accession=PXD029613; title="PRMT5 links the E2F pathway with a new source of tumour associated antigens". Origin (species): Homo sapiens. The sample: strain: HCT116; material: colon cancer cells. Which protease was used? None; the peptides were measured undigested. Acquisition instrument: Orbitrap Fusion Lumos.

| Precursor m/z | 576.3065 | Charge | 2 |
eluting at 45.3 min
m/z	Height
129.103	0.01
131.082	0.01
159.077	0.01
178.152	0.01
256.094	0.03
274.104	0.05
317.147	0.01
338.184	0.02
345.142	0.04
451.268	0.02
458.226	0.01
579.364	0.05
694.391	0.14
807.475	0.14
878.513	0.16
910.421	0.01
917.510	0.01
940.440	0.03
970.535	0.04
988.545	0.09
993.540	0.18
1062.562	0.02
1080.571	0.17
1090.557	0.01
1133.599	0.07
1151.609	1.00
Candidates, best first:
1. ASDALDKIRY [99%]
Mods: none; Formula: C50H82N14O17; Monoisotopic mass: 1150.5982 Da; Precursor mass error: +0.2 ppm; Matched intensity: 90%; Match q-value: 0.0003; Observed mass: 1150.598 Da
Peak annotations:
parent 1151.61
y8 993.54
y9 1080.57
y7 878.51
y5 694.39
y6 807.48
y4 579.36
b3 274.10
b4 345.14
b9 970.54
b3-H2O 256.09
y3 451.27
y2 338.18
y9-H2O 1062.56
b2 159.08
a4 317.15
a2 131.08
b5 458.23